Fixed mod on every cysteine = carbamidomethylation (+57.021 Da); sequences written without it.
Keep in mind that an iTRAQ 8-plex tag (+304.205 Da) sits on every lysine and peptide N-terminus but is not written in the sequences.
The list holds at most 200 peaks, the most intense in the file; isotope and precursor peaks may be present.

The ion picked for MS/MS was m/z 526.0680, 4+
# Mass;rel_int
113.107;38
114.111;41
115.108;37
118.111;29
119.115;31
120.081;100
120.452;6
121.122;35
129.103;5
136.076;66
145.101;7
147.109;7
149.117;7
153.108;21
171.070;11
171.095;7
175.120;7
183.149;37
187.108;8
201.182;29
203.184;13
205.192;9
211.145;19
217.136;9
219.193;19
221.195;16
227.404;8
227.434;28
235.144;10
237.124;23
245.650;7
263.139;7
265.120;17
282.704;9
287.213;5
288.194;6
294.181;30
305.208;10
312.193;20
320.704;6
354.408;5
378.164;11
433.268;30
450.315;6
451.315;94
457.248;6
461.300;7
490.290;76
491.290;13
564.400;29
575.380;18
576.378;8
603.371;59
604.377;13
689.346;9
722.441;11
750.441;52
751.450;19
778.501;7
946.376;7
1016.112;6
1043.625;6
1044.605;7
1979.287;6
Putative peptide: QGIFPITYVDVIK [high]
Explained intensity: 63%; Cleavages seen: 7 of 12; Residues the ladder does not order: P5-V9, D10-V11
Peak assignments: reporter ion at 113.107; reporter ion at 114.111; reporter ion at 115.108; reporter ion at 118.111; reporter ion at 119.115; reporter ion at 121.122; immonium Y at 136.076; int(PI-CO) at 183.149; int(PI) at 211.145; int(YV-CO) at 235.144; int(YV) at 263.139; y2++ at 282.704; int(YVD) at 378.164; b1+ at 433.268; y1+ at 451.315; b2+ at 490.290; b2+ M+1 at 491.290; y2+ at 564.400; a3+ at 575.380; a3+ M+1 at 576.378; b3+ at 603.371; b3+ M+1 at 604.377; int(PITYVD) at 689.346; a4+ at 722.441; b4+ at 750.441; b4+ M+1 at 751.450; y4+ at 778.501; b7-H2O+ at 1043.625; b7-NH3+ at 1044.605

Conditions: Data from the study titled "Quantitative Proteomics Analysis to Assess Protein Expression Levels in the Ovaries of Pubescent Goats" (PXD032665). In terms of species, the sample is from Capra hircus. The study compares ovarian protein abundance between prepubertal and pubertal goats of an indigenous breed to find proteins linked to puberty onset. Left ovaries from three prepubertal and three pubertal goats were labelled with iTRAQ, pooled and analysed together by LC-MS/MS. Digested with trypsin. The experiment used Q Exactive HF as its mass spectrometer.